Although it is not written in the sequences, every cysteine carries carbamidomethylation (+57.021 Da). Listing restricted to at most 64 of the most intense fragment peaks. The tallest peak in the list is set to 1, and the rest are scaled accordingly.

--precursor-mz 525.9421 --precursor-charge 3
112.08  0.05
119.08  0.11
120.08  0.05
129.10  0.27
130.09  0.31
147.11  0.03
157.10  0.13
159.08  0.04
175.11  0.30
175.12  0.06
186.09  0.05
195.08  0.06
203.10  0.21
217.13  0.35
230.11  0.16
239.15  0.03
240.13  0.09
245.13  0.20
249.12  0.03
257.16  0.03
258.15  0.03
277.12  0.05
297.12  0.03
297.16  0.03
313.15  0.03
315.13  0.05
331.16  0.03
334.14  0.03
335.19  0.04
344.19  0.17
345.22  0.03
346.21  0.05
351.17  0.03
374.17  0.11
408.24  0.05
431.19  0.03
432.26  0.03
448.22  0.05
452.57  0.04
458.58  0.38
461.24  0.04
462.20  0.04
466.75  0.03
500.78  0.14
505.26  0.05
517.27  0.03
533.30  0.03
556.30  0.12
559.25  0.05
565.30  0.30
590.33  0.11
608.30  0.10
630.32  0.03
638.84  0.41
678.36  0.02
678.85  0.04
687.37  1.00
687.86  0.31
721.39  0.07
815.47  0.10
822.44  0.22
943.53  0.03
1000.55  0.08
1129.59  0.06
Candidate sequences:
1. TTPFEGQKPGTSGLR: 99%
Formula: C68H110N20O23
Precursor error: -0.5 ppm
Cleavages seen: 12 of 14
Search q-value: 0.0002
Protein match: phosphoglucomutase (alpha-D-glucose-1,6-bisphosphate-dependent) (A0A0F7SJW7)
Order taken from the database: G13-L14
Identified fragments: 175.12 (y1), 345.22 (y3), 432.26 (y4), 533.30 (y5), 590.33 (y6), 687.37 (y7), 344.19 (y7++), 815.47 (y8), 408.24 (y8++), 943.53 (y9), 1000.55 (y10), 500.78 (y10++), 1129.59 (y11), 565.30 (y11++), 638.84 (y12++), 458.58 (y13+++), 203.10 (b2), 335.19 (y7-H2O++), 556.30 (y11-H2O++), 630.32 (y12-NH3++), 678.36 (y13-H2O++), 678.85 (y13-NH3++), 175.11 (a2), 159.08 (internal-GT), 186.09 (internal-GQ), 217.13 (internal-PF-CO), 240.13 (internal-SGL-H2O), 245.13 (internal-PF), 249.12 (internal-FE-CO), 257.16 (internal-QK), 258.15 (internal-SGL), 277.12 (internal-FE), 297.12 (internal-EGQ-H2O), 315.13 (internal-EGQ), 334.14 (internal-FEG), 374.17 (internal-PFE), 431.19 (internal-PFEG), 462.20 (internal-FEGQ), 559.25 (internal-PFEGQ), 120.08 (imm(F))

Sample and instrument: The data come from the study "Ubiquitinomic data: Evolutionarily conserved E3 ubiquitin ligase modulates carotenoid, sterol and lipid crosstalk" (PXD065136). Organism(s): Phaffia rhodozyma. Experimental condition: strain: CBS 6938; genotype: wild type; material: cells; time: 12 h culture; extract: K-ε-GG ubiquitin remnant peptide enrichment. Digested with trypsin. The instrument was Q Exactive HF-X, and the fragmentation method was HCD.